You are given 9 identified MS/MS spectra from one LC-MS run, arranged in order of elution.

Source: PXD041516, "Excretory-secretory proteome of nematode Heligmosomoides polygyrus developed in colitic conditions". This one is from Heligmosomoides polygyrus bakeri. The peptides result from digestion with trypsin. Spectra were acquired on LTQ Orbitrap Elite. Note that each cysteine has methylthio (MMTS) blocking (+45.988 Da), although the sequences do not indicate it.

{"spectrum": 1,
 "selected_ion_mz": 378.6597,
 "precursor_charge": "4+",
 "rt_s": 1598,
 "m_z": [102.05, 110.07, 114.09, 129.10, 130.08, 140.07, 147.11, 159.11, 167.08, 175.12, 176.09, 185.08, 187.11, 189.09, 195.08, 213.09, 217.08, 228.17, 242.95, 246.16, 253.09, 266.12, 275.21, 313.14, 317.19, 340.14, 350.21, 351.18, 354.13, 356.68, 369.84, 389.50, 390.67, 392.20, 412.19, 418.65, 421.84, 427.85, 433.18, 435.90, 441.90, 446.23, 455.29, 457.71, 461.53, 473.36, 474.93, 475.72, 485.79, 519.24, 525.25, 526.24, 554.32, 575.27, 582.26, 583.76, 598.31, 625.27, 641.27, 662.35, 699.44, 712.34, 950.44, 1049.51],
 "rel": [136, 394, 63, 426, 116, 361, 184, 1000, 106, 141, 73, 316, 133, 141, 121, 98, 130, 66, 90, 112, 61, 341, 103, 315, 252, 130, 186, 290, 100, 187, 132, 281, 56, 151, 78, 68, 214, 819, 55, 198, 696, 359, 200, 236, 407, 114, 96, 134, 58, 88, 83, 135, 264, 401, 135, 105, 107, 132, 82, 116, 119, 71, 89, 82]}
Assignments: 175.12 -> y(1)+, 246.16 -> y(2)+, 317.19 -> y(3)+, 446.23 -> y(4)+, 575.27 -> y(5)+, 712.34 -> y(6)+, 392.20 -> y(7)++, 457.71 -> y(8)++, 526.24 -> y(9)++, 583.76 -> y(10)++, 389.50 -> y(10)+++, 641.27 -> y(11)++, 427.85 -> y(11)+++, 461.53 -> y(12)+++, 213.09 -> b(2)-H2O+, 102.05 -> a(1)+, 110.07 -> immonium H
Peptide call: ETDDHMAHEEAAR (confidence 99%)
Elemental formula: C59H90N20O25S | Mass error: -0.6 ppm | Explained intensity: 33% | Taxon: Heligmosomoides polygyrus

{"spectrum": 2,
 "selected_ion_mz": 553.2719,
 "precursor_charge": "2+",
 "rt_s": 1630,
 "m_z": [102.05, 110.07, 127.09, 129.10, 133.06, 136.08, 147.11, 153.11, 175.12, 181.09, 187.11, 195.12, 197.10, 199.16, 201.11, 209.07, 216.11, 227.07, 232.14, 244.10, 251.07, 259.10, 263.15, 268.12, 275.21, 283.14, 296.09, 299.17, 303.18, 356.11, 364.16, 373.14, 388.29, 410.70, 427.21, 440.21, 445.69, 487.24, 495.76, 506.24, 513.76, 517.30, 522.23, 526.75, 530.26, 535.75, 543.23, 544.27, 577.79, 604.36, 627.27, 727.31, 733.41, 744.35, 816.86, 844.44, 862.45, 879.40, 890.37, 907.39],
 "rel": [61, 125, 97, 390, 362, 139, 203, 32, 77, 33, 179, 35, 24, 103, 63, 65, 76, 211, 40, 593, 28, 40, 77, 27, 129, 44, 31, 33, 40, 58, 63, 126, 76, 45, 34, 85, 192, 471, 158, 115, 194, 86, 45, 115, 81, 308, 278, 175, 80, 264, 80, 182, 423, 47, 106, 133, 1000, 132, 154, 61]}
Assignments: 147.11 -> y(1)+, 275.21 -> y(2)+, 388.29 -> y(3)+, 604.36 -> y(5)+, 733.41 -> y(6)+, 862.45 -> y(7)+, 495.76 -> y(8)++, 244.10 -> b(2)+, 373.14 -> b(3)+, 844.44 -> y(7)-H2O+, 487.24 -> y(8)-NH3++, 356.11 -> b(3)-NH3+, 544.27 -> parent-H2O++, 102.05 -> immonium E
Peptide call: DQEESELKK (confidence 99%)
Elemental formula: C45H76N12O20 | Mass error: -0.6 ppm | Explained intensity: 44% | Taxon: Heligmosomoides polygyrus

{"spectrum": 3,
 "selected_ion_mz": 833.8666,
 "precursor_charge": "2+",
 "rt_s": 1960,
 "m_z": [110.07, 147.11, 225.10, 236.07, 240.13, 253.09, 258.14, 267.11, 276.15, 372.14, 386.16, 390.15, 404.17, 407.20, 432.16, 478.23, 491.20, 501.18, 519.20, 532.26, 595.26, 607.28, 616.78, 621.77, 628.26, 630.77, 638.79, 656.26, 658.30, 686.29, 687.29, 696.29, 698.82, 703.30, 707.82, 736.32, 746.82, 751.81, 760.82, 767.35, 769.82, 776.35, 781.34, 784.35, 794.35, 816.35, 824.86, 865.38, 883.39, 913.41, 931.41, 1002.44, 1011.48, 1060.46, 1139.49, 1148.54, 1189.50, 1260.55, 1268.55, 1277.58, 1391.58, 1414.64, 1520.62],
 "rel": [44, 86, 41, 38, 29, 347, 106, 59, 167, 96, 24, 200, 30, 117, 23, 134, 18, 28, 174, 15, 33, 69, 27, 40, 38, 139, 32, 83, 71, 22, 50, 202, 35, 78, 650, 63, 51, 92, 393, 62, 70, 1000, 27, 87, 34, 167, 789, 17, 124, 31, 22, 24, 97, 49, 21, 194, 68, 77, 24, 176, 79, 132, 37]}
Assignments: 147.11 -> y(1)+, 276.15 -> y(2)+, 407.20 -> y(3)+, 478.23 -> y(4)+, 607.28 -> y(5)+, 736.32 -> y(6)+, 883.39 -> y(7)+, 1011.48 -> y(8)+, 1148.54 -> y(9)+, 1277.58 -> y(10)+, 1414.64 -> y(11)+, 707.82 -> y(11)++, 776.35 -> y(12)++, 253.09 -> b(2)+, 390.15 -> b(3)+, 519.20 -> b(4)+, 656.26 -> b(5)+, 784.35 -> b(6)+, 931.41 -> b(7)+, 1060.46 -> b(8)+, 1189.50 -> b(9)+, 595.26 -> b(9)++, 1260.55 -> b(10)+, 630.77 -> b(10)++, 1391.58 -> b(11)+, 696.29 -> b(11)++, 1520.62 -> b(12)+, 760.82 -> b(12)++, 258.14 -> y(2)-H2O+, 865.38 -> y(7)-H2O+, 698.82 -> y(11)-H2O++, 767.35 -> y(12)-H2O++, 372.14 -> b(3)-H2O+, 501.18 -> b(4)-H2O+, 913.41 -> b(7)-H2O+, 621.77 -> b(10)-H2O++, 687.29 -> b(11)-H2O++, 751.81 -> b(12)-H2O++, 225.10 -> a(2)+, 491.20 -> a(4)+, 628.26 -> a(5)+, 824.86 -> parent-H2O++, 267.11 -> int(HE), 386.16 -> int(HHE-H2O), 404.17 -> int(HHE), 532.26 -> int(HEHK), 110.07 -> immonium H
Peptide call: DHHEHKFEEAMEK (confidence 99%)
Elemental formula: C71H103N21O24S | Mass error: -1.1 ppm | Explained intensity: 90% | Taxon: Heligmosomoides polygyrus

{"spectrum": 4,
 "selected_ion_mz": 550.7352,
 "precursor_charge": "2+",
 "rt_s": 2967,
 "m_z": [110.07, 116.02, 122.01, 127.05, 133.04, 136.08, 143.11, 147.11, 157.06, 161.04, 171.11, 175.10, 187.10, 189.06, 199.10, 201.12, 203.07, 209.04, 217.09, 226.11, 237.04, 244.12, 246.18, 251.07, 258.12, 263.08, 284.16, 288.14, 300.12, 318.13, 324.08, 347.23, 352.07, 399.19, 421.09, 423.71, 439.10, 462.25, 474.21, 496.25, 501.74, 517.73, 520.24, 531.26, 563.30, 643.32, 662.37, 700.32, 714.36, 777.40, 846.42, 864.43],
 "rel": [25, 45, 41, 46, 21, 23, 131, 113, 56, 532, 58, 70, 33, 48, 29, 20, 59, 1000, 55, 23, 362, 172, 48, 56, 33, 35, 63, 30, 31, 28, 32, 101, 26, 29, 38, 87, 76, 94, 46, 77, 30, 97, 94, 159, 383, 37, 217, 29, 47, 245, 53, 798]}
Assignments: 147.11 -> y(1)+, 246.18 -> y(2)+, 347.23 -> y(3)+, 462.25 -> y(4)+, 563.30 -> y(5)+, 662.37 -> y(6)+, 777.40 -> y(7)+, 864.43 -> y(8)+, 237.04 -> b(2)+, 439.10 -> b(4)+, 846.42 -> y(8)-H2O+, 423.71 -> y(8)-H2O++, 421.09 -> b(4)-H2O+, 209.04 -> a(2)+, 203.07 -> int(SD), 300.12 -> int(TDT-H2O), 318.13 -> int(TDT), 352.07 -> int(CSD)
Peptide call: SCSDVTDTVK (confidence 99%)
Elemental formula: C42H73N11O19S2 | Mass error: +3.0 ppm | Explained intensity: 62% | Taxon: Heligmosomoides polygyrus

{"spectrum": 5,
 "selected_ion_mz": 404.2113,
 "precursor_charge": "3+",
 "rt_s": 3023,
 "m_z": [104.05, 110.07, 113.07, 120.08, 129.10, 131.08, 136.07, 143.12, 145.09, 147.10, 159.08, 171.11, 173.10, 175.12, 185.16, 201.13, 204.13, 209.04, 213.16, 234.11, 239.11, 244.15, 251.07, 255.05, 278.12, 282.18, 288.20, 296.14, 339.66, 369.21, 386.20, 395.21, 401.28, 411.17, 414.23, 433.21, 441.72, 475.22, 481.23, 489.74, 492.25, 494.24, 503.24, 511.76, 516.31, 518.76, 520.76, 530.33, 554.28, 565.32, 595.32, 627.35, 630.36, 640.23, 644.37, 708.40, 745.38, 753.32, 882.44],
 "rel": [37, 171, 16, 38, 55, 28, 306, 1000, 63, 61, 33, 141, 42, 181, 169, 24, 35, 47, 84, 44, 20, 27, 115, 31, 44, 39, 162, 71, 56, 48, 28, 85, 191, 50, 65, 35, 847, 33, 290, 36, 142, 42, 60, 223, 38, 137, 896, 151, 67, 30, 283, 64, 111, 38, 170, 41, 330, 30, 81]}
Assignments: 175.12 -> y(1)+, 288.20 -> y(2)+, 401.28 -> y(3)+, 516.31 -> y(4)+, 630.36 -> y(5)+, 745.38 -> y(6)+, 882.44 -> y(7)+, 441.72 -> y(7)++, 492.25 -> y(8)++, 520.76 -> y(9)++, 171.11 -> b(2)+, 518.76 -> b(10)++, 433.21 -> y(7)-NH3++, 511.76 -> y(9)-H2O++, 143.12 -> a(2)+, 131.08 -> int(GT-CO), 159.08 -> int(GT), 239.11 -> int(TH), 110.07 -> immonium H
Peptide call: GLGTHDNDLIR (confidence 99%)
Elemental formula: C50H83N17O18 | Mass error: +1.5 ppm | Explained intensity: 61% | Taxon: Heligmosomoides polygyrus

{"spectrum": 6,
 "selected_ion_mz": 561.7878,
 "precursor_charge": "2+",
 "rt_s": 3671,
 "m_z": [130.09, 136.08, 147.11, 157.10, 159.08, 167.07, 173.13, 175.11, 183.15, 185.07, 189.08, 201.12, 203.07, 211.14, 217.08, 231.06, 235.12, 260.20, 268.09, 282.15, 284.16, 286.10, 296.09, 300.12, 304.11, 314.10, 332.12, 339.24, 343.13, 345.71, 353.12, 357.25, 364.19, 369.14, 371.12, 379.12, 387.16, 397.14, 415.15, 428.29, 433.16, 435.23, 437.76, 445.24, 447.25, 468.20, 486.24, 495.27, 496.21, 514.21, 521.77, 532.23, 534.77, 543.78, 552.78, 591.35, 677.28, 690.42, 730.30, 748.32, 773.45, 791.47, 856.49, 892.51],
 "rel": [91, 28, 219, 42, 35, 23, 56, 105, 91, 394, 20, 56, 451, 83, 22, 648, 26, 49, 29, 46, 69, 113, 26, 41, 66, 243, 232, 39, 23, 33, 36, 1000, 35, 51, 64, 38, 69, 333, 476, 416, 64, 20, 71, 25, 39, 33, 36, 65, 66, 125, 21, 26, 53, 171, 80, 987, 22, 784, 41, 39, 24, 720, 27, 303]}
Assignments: 147.11 -> y(1)+, 260.20 -> y(2)+, 357.25 -> y(3)+, 428.29 -> y(4)+, 591.35 -> y(5)+, 690.42 -> y(6)+, 345.71 -> y(6)++, 791.47 -> y(7)+, 892.51 -> y(8)+, 231.06 -> b(2)+, 433.16 -> b(4)+, 532.23 -> b(5)+, 130.09 -> y(1)-NH3+, 339.24 -> y(3)-H2O+, 773.45 -> y(7)-H2O+, 437.76 -> y(8)-H2O++, 495.27 -> y(9)-H2O++, 314.10 -> b(3)-H2O+, 415.15 -> b(4)-H2O+, 514.21 -> b(5)-H2O+, 677.28 -> b(6)-H2O+, 748.32 -> b(7)-H2O+, 304.11 -> a(3)+, 552.78 -> parent-H2O++, 173.13 -> int(TV-CO), 201.12 -> int(TV), 211.14 -> int(PI), 217.08 -> int(DT), 364.19 -> int(TVY), 445.24 -> int(YAPI), 136.08 -> immonium Y
Peptide call: DDTTVYAPIK (confidence 99%)
Elemental formula: C50H79N11O18 | Mass error: +0.5 ppm | Explained intensity: 71% | Taxon: Heligmosomoides polygyrus

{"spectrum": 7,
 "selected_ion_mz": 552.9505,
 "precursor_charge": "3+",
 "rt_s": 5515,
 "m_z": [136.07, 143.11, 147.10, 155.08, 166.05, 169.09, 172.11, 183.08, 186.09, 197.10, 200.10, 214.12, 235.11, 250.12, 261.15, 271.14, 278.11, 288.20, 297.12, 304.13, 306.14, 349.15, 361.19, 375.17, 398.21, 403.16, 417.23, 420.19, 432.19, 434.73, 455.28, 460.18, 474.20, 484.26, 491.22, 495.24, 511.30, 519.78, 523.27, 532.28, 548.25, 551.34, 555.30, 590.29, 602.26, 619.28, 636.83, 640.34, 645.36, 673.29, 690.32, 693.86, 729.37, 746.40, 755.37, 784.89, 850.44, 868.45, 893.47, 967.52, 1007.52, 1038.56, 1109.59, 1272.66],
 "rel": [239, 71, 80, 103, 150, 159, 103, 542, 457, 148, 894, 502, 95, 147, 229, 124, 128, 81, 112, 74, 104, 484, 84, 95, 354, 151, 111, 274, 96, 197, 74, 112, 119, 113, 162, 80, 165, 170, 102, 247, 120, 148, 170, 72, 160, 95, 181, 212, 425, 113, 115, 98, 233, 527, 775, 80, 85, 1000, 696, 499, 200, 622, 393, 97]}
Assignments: 398.21 -> y(3)+, 511.30 -> y(4)+, 640.34 -> y(5)+, 755.37 -> y(6)+, 868.45 -> y(7)+, 434.73 -> y(7)++, 967.52 -> y(8)+, 484.26 -> y(8)++, 1038.56 -> y(9)+, 519.78 -> y(9)++, 1109.59 -> y(10)+, 555.30 -> y(10)++, 1272.66 -> y(11)+, 636.83 -> y(11)++, 693.86 -> y(12)++, 729.37 -> y(13)++, 200.10 -> b(2)+, 271.14 -> b(3)+, 548.25 -> b(5)+, 619.28 -> b(6)+, 690.32 -> b(7)+, 850.44 -> y(7)-H2O+, 784.89 -> y(14)-NH3++, 183.08 -> b(2)-NH3+, 602.26 -> b(6)-NH3+, 673.29 -> b(7)-NH3+, 172.11 -> a(2)+, 235.11 -> int(YA), 250.12 -> int(NY-CO), 278.11 -> int(NY), 306.14 -> int(YAA), 349.15 -> int(ANY), 420.19 -> int(ANYA), 136.07 -> immonium Y
Peptide call: AQANYAAVLDELHNK (confidence 99%)
Elemental formula: C72H113N21O24 | Mass error: +1.8 ppm | Explained intensity: 62% | Taxon: Heligmosomoides polygyrus

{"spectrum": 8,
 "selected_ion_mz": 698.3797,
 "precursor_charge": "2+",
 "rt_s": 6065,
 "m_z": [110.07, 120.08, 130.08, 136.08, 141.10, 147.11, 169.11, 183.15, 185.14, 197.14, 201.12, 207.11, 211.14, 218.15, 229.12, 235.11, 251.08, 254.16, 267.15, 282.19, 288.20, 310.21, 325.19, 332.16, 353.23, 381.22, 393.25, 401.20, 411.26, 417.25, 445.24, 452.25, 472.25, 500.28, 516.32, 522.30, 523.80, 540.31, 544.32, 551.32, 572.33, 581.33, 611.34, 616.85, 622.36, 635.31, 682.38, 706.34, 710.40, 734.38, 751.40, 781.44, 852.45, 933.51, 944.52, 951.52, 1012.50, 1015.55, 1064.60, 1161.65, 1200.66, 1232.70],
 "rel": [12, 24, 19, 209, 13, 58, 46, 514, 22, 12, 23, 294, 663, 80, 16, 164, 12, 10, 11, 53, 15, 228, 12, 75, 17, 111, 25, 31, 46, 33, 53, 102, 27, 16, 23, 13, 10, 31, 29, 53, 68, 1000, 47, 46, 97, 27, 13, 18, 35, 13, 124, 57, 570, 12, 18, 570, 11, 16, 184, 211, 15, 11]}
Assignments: 452.25 -> y(4)+, 551.32 -> y(5)+, 622.36 -> y(6)+, 751.40 -> y(7)+, 852.45 -> y(8)+, 951.52 -> y(9)+, 1064.60 -> y(10)+, 1161.65 -> y(11)+, 581.33 -> y(11)++, 1232.70 -> y(12)+, 616.85 -> y(12)++, 235.11 -> b(2)+, 332.16 -> b(3)+, 445.24 -> b(4)+, 544.32 -> b(5)+, 944.52 -> b(9)+, 1015.55 -> b(10)+, 734.38 -> y(7)-NH3+, 933.51 -> y(9)-H2O+, 523.80 -> y(10)-H2O++, 572.33 -> y(11)-H2O++, 207.11 -> a(2)+, 417.25 -> a(4)+, 516.32 -> a(5)+, 183.15 -> int(PL-CO), 211.14 -> int(PL), 310.21 -> int(PLV), 401.20 -> int(VTEA), 411.26 -> int(PLVT), 540.31 -> int(PLVTE), 611.34 -> int(PLVTEA), 136.08 -> immonium Y
Peptide call: YAPLVTEAVAYAK (confidence 99%)
Elemental formula: C66H102N14O19 | Mass error: +0.2 ppm | Explained intensity: 87% | Taxon: Heligmosomoides polygyrus

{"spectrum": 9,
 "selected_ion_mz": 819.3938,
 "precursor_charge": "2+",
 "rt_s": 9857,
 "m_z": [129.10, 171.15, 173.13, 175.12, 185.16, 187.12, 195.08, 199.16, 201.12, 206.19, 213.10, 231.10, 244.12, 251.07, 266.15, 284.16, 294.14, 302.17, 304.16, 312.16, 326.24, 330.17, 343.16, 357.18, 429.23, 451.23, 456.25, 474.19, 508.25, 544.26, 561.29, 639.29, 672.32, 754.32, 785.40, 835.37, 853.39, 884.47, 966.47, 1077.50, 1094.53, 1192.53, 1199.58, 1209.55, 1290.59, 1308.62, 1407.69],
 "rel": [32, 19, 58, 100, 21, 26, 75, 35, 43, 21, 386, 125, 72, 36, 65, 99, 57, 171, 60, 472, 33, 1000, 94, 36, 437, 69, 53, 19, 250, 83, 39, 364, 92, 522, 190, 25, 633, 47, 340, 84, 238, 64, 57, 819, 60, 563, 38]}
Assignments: 175.12 -> y(1)+, 304.16 -> y(2)+, 451.23 -> y(3)+, 508.25 -> y(4)+, 639.29 -> y(5)+, 754.32 -> y(6)+, 853.39 -> y(7)+, 966.47 -> y(8)+, 1094.53 -> y(9)+, 1209.55 -> y(10)+, 1308.62 -> y(11)+, 1407.69 -> y(12)+, 231.10 -> b(2)+, 330.17 -> b(3)+, 429.23 -> b(4)+, 544.26 -> b(5)+, 672.32 -> b(6)+, 785.40 -> b(7)+, 884.47 -> b(8)+, 835.37 -> y(7)-H2O+, 1077.50 -> y(9)-NH3+, 1192.53 -> y(10)-NH3+, 312.16 -> b(3)-H2O+, 302.17 -> a(3)+, 173.13 -> int(TV-CO), 201.12 -> int(TV), 343.16 -> int(VDQ), 357.18 -> int(DQL), 456.25 -> int(VDQL)
Peptide call: [Acetyl]-STVVDQLVDMGFER (confidence 99%)
Elemental formula: C70H112N18O25S | Mass error: -2.2 ppm | Explained intensity: 86% | Taxon: Heligmosomoides polygyrus